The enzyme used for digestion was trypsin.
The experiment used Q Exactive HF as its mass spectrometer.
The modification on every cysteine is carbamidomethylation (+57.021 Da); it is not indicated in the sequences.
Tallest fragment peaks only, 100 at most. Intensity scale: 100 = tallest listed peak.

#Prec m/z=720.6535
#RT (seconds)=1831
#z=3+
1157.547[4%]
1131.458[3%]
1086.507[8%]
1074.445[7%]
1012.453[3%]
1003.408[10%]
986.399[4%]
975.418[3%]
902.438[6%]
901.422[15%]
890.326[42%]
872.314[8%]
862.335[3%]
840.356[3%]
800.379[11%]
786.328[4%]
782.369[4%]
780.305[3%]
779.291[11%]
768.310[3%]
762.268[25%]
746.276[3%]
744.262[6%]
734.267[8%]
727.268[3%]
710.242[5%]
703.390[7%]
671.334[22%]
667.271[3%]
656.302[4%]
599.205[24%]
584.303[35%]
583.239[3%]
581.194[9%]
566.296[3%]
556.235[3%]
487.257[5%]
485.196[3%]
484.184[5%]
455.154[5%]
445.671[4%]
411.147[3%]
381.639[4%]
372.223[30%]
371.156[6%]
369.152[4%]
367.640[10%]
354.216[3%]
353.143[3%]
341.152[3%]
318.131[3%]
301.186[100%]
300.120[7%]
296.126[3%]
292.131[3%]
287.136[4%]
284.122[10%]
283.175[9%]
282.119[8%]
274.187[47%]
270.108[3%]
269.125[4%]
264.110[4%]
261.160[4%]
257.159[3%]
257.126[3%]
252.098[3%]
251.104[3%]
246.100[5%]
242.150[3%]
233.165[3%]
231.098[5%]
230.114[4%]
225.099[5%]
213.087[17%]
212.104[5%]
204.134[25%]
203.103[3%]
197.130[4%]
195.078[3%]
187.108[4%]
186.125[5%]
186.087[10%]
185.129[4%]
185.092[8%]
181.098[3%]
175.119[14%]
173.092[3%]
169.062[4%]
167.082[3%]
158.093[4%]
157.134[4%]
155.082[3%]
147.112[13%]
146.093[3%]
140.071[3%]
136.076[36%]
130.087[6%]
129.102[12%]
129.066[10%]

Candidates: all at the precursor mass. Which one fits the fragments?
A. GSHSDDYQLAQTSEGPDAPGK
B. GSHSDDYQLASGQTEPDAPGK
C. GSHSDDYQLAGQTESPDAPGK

Answer: C (GSHSDDYQLAGQTESPDAPGK). b and y ions that find a matching peak: 18 for A, 18 for B and 21 for C.

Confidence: confident, 99%
Peaks accounted for:
y1	147.112
y2	204.134
y3	301.186
y4	372.223
y6	584.303
y7	671.334
y8	800.379
y9	901.422
y11	1086.507
y12	1157.547
b3	282.119
b4	369.152
b5	484.184
b6	599.205
b7	762.268
b7(2+)	381.639
b8	890.326
b8(2+)	445.671
b9	1003.408
b10	1074.445
b11	1131.458
y1-18	129.102
y1-17	130.087
y2-18	186.125
y2-17	187.108
y3-18	283.175
y6-18	566.296
y8-18	782.369
y10-17	1012.453
b3-18	264.110
b6-18	581.194
b7-18	744.262
b8-18	872.314
b15-17(2+)	780.305
a7	734.267
a8	862.335
a9	975.418
internal AG	129.066
internal PG	155.082
internal LA-28	157.134
internal GQ-28	158.093
internal SP-18	167.082
internal SP	185.092
internal LA	185.129
internal GQ	186.087
internal TE-28	203.103
internal QT-18	212.104
internal PD	213.087
internal SH	225.099
internal QT	230.114
internal TE	231.098
internal QL	242.150
internal AGQ	257.126
internal GQT-18	269.125
internal PDA	284.122
internal GQT	287.136
internal YQ	292.131
internal SPD	300.120
internal TES	318.131
internal SPDA	371.156
internal HSDD	455.154
immonium Y	136.076